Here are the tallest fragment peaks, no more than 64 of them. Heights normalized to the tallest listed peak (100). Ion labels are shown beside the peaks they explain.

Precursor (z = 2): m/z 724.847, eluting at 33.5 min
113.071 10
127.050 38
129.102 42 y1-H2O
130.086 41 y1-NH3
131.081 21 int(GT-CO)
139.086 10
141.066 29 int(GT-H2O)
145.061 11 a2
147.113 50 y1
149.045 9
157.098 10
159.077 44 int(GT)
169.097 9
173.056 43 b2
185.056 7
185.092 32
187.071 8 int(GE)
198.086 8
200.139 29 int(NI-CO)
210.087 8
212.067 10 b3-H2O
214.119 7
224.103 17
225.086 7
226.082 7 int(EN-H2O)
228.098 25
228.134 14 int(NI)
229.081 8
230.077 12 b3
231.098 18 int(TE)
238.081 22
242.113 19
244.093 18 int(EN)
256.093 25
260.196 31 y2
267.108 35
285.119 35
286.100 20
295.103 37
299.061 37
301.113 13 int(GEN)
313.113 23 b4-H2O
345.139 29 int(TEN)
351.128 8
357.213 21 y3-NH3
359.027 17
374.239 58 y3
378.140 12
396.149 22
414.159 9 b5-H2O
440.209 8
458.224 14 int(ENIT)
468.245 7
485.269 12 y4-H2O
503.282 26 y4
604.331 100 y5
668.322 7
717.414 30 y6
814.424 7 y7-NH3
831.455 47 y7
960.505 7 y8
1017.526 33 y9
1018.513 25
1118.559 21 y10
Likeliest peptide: GDGTTGENITENLK - 0.99
Theoretical neutral mass: 1447.6791 Da
Source protein: DNA ligase (ligA, A0A0B6AHU1)
Residues: 137-150
Observed mass: 1447.679 Da
Order taken from the database: G1-D2

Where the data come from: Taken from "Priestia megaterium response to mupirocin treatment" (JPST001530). The sample originates from Priestia megaterium NBRC 15308 = ATCC 14581. Sample details: strain: NBRC 15308 (ATCC 14581). Proteins were proteolysed with trypsin. MS used: Q Exactive.